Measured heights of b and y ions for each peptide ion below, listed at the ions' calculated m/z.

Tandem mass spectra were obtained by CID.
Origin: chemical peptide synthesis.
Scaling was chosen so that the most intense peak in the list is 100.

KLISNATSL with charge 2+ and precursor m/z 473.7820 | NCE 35
219.13 48 y2+
242.19 6 b2+
320.18 14 y3+
355.27 48 b3+
364.72 3 b7++
391.22 12 y4+
408.23 100 b8++
442.30 27 b4+
505.26 6 y5+
556.35 14 b5+
592.29 44 y6+
627.38 23 b6+
705.38 9 y7+
728.43 76 b7+
815.46 56 b8+

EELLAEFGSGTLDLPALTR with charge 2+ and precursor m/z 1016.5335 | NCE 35
372.18 3 b3+
389.25 6 y3+
460.29 3 y4+
485.26 3 b4+
528.81 2 y10++
556.30 7 b5+
557.34 100 y5+
572.32 3 y11++
600.83 1 y12++
670.42 33 y6+
674.37 2 y13++
685.34 12 b6+
774.41 2 y15++
785.45 38 y7+
830.95 17 y16++
832.41 18 b7+
887.49 9 y17++
889.43 8 b8+
898.54 22 y8+
952.01 2 y18++
976.46 11 b9+
999.58 30 y9+
1033.48 3 b10+
1056.60 27 y10+
1134.53 10 b11+
1143.64 19 y11+
1200.66 50 y12+
1247.62 9 b12+
1347.73 33 y13+
1362.64 12 b13+
1475.73 30 b14+
1476.77 40 y14+
1547.81 8 y15+
1572.78 1 b15+
1643.82 3 b16+
1756.90 4 b17+
1857.95 2 b18+

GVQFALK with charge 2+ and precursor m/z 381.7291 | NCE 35
147.11 5 y1+
157.10 28 b2+
260.20 5 y2+
285.16 13 b3+
303.68 30 y5++
331.23 3 y3+
353.22 1 y6++
432.22 2 b4+
478.30 28 y4+
503.26 4 b5+
606.36 100 y5+
616.35 10 b6+

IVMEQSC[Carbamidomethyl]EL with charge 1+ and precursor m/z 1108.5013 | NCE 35
421.18 2 y3+
473.24 4 b4+
508.21 4 y4+
601.30 25 b5+
636.27 19 y5+
688.33 16 b6+
765.31 26 y6+
848.36 27 b7+
896.35 45 y7+
977.41 100 b8+
995.42 5 y8+

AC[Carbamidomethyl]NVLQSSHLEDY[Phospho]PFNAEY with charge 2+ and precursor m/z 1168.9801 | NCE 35
445.19 2 b4+
496.20 2 y4+
558.27 3 b5+
677.81 1 b12++
686.33 4 b6+
740.33 44 y6+
773.36 2 b7+
890.35 3 y14++
921.38 6 b15++
978.40 28 b16++
983.35 16 y7+
996.42 8 y16++
997.45 9 b9+
1013.92 100 b17++
1053.45 5 y17++
1078.44 85 b18++
1098.38 7 y8+
1110.54 12 b10+
1133.46 4 y18++
1227.42 5 y9+
1239.58 24 b11+
1340.51 7 y10+
1354.61 29 b12+
1477.57 5 y11+
1564.60 4 y12+
1597.64 87 b13+
1651.63 8 y13+
1694.69 1 b14+
1841.76 10 b15+
1892.77 5 y15+
1955.80 3 b16+

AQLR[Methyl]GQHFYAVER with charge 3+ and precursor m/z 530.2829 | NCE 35
175.12 6 y1+
200.10 2 b2+
242.16 1 b4++
304.16 11 y2+
313.19 2 b3+
319.17 2 y5++
392.70 6 y6++
403.23 79 y3+
461.23 15 y7++
474.27 44 y4+
476.76 68 b8++
483.30 2 b4+
525.26 11 y8++
540.33 2 b5+
553.77 3 y9++
558.29 24 b9++
593.81 22 b10++
637.33 100 y5+
638.83 24 y10++
643.34 8 b11++
668.38 17 b6+
695.37 24 y11++
707.86 11 b12++
759.40 2 y12++
784.40 48 y6+
805.44 20 b7+
921.46 2 y7+

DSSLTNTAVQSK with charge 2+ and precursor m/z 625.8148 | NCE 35
234.14 14 y2+
290.10 5 b3+
362.20 36 y3+
403.18 12 b4+
424.73 2 y8++
461.27 34 y4+
481.27 5 y9++
504.23 17 b5+
524.79 24 y10++
532.31 26 y5+
568.30 3 y11++
618.27 5 b6+
633.36 17 y6+
719.32 10 b7+
747.40 53 y7+
790.36 12 b8+
848.45 100 y8+
889.43 29 b9+
961.53 17 y9+
1017.48 22 b10+
1048.56 9 y10+
1104.52 5 b11+